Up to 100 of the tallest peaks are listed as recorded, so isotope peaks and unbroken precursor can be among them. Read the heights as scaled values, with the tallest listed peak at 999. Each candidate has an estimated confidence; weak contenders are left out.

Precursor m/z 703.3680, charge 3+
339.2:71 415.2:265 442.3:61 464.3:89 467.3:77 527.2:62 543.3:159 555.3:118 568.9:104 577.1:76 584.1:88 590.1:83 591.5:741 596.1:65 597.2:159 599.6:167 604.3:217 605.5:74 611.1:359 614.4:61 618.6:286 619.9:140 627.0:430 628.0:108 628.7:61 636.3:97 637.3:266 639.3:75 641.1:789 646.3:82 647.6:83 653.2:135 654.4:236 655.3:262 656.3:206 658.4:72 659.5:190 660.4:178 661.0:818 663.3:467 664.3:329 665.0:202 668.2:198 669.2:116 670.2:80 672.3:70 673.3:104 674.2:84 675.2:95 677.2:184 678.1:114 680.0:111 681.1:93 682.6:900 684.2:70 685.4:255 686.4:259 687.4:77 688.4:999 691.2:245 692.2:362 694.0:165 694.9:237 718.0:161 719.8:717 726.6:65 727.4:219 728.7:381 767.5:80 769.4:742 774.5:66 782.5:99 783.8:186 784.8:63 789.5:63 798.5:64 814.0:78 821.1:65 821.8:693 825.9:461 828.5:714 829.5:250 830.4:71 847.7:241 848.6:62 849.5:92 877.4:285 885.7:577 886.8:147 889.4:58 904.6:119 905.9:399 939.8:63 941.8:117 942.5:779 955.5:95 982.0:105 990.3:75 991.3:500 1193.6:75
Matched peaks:
  339.2 b3
  415.2 y5
  464.3 y10^2
  467.3 b4
  543.3 y6
  591.5 b9^2
  599.6 y12^2
  636.3 b5-NH3
  639.3 y7-NH3
  641.1 b10^2
  653.2 b5
  661.0 y18^3
  691.2 b11^2
  718.0 b12-H2O^2
  727.4 y8
  728.7 y14^2
  774.5 b13-H2O^2
  782.5 b6
  783.8 b13^2
  821.8 y15^2
  828.5 y9
  829.5 y9 M+1
  847.7 b14^2
  885.7 y16^2
Candidate sequences:
1. (+57.02)-APIQWEERNVTAIQGPGGK (0.85)
PTMs: carbamidomethylation on the N-terminus
Calculated monoisotopic mass: 2107.0811 Da
Matched intensity: 33%
Backbone bonds with an ion: 11 of 18
Stretches of unproven order: P2-I3, R8-N9, A12-I13, G15-K19

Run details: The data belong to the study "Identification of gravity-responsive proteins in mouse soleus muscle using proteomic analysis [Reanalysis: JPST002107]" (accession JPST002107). Sample species: Mus musculus. Digestion: trypsin. Instrument: LTQ Orbitrap Elite. MS2 resolution: low (0.5 m/z tolerance).